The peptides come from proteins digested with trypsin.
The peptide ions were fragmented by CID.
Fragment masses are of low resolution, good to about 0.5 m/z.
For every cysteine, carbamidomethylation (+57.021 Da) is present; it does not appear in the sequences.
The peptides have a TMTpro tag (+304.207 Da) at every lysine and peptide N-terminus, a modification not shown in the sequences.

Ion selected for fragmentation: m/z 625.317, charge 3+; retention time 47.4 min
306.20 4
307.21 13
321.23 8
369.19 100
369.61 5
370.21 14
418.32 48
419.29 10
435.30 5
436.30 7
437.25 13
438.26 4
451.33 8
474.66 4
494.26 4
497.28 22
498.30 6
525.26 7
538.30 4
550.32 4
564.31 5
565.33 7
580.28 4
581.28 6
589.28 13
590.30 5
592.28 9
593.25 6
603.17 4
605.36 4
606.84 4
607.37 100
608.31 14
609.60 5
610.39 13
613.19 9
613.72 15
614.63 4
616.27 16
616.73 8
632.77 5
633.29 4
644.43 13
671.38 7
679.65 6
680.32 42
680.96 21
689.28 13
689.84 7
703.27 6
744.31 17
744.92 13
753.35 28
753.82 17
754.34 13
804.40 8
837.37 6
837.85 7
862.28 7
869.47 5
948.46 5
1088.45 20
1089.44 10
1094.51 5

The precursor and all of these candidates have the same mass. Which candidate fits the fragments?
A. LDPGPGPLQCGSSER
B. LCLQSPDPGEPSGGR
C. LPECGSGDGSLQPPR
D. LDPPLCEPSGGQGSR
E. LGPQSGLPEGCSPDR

The answer is C.

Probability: 99%
Peak identities: 369.19 = y3 | 418.32 = b1 | 419.29 = b1+i | 435.30 = y8^2 | 494.26 = b7-H2O^2 | 497.28 = y4 | 498.30 = y4+i | 580.28 = b9-H2O^2 | 589.28 = b9^2 | 592.28 = y5-H2O | 610.39 = y5 | 616.27 = y12^2 or a3 | 632.77 = b10^2 | 644.43 = b3 | 680.32 = y13^2 | 689.28 = b11^2 | 744.31 = b12-H2O^2 | 753.35 = b12^2 | 804.40 = b4 | 869.47 = y8 | 948.46 = b6